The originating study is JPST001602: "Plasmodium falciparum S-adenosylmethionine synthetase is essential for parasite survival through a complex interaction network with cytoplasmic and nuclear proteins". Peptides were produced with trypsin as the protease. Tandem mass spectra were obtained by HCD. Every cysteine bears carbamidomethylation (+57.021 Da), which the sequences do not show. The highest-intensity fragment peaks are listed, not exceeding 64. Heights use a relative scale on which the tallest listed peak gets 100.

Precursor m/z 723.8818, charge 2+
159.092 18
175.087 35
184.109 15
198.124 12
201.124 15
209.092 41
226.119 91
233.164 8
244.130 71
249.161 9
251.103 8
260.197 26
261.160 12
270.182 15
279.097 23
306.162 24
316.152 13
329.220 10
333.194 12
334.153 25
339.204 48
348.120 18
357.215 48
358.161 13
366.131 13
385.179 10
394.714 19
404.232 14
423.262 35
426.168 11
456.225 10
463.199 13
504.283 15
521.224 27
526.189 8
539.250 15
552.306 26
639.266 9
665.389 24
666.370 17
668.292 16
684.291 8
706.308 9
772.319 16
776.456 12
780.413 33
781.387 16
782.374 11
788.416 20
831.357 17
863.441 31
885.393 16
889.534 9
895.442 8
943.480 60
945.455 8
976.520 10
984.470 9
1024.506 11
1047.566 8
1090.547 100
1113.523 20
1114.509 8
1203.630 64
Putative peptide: DKLFYDIEYIK [0.99]
Modified residues: none
Mass error: +3.3 ppm
Backbone bonds with an ion: 9 of 10
Observed mass: 1445.749 Da
Stretches of unproven order: I10-K11
What each peak is:
1090.547,y8
226.119,b2-H2O
244.130,b2
1203.630,y9
943.480,y7
357.215,b3
339.204,b3-H2O
423.262,y3
780.413,y6
521.224,YDIE internal
260.197,y2
552.306,y4
665.389,y5
279.097,YD internal
666.370,y10^2+
504.283,b4
539.250,LFYD internal
358.161,DIE internal
333.194,y5^2+
261.160,LF internal
782.374,b6
426.168,FYD internal
1024.506,b8
329.220,a3
233.164,LF-CO internal
251.103,YD-CO internal